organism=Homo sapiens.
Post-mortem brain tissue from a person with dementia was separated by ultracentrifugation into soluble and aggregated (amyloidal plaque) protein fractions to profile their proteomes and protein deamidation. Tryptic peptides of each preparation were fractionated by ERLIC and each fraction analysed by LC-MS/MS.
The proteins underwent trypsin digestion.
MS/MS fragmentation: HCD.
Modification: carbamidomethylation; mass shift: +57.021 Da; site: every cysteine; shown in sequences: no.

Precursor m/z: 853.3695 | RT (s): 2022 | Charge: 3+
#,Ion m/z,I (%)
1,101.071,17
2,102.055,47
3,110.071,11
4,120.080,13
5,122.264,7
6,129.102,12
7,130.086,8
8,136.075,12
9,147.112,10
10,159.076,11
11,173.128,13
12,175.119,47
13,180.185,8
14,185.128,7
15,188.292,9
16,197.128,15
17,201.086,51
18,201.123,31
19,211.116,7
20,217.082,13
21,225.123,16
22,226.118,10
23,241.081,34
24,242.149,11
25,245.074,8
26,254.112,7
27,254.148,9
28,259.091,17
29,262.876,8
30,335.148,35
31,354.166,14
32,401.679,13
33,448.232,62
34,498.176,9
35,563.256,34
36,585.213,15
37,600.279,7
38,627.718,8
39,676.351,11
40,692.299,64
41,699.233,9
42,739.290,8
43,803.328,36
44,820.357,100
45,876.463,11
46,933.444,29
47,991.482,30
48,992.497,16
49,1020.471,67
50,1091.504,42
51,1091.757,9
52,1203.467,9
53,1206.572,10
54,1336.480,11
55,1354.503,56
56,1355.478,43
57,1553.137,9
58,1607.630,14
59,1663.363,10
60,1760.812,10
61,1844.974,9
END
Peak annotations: 175.119 is y1; 335.148 is y2; 448.232 is y3; 563.256 is y4; 692.299 is y5; 820.357 is y6; 933.444 is y7; 1020.471 is y8; 1091.504 is y9; 254.112 is b3; 498.176 is b5; 585.213 is b6; 1354.503 is b13; 803.328 is y6-NH3; 401.679 is y6-H2O^2+; 739.290 is b8-H2O; 1336.480 is b13-H2O; 1607.630 is b16-H2O; 226.118 is a3; 159.076 is int. SA; 173.128 is int. SL-CO; 185.128 is int. IA; 201.086 is int. AE; 201.123 is int. SL; 217.082 is int. ES; 242.149 is int. LQ; 245.074 is int. ED; 101.071 is imm Q; 102.055 is imm E; 110.071 is imm H
Best candidate: (pyro)-QAAEDSATEHESDIASLQEDLCR (confident, 99%)
Elemental formula: C102H160N30O45S
Mass error: -0.3 ppm
Explained intensity: 69%
Backbone bonds with an ion: 13 of 22
Protein's organism: Homo sapiens
Observed mass: 2557.087 Da
Residues the ladder does not order: Q1-A3, E4-D5, A7-D13